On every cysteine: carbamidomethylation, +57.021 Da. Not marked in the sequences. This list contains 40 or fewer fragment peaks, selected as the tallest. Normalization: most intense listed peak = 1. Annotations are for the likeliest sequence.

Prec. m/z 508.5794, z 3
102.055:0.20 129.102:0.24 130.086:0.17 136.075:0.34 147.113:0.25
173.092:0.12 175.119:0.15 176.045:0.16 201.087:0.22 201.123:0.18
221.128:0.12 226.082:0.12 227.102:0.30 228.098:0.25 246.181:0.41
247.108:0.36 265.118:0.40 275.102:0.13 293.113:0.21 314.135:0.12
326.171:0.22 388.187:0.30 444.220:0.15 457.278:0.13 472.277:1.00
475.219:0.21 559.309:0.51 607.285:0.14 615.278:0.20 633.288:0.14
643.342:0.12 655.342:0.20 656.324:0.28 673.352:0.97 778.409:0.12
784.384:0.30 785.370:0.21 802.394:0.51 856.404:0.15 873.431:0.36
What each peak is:
102.055: a_1
129.102: y_1-18
130.086: y_1-17
136.075: imm. Y
147.113: y_1
173.092: int AE-28
201.087: int AE
201.123: int LS
227.102: int PE
246.181: y_2
265.118: a_2
275.102: b_2-18
293.113: b_2
314.135: int SPE
326.171: int PEV
388.187: b_3-18
472.277: y_4
475.219: b_4-18
559.309: y_5
633.288: b_6-18
655.342: y_6-18
656.324: y_6-17
673.352: y_6
784.384: y_7-18
785.370: y_7-17
802.394: y_7
856.404: y_8-17
873.431: y_8
Putative IDs:
#1 EYLSSAAENSPEVK | firm
PTMs: none; Elemental formula: C65H102N16O26; Calculated monoisotopic mass: 1522.7151 Da; Explained intensity: 81%; Cleavages seen: 8 of 13; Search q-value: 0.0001; Neutral mass: 1522.716 Da

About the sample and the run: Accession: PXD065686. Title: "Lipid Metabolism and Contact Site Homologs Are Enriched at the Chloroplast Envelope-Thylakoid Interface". Origin (species): Lathyrus oleraceus. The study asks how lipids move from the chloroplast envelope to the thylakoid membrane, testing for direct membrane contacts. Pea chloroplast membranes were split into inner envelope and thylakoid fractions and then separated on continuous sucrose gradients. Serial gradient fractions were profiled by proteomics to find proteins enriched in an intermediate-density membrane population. The sample: material: chloroplast membrane fraction; extract: sucrose gradient membrane fraction, in-gel tryptic digest. Protease for the digest: trypsin. Spectra from Orbitrap Eclipse.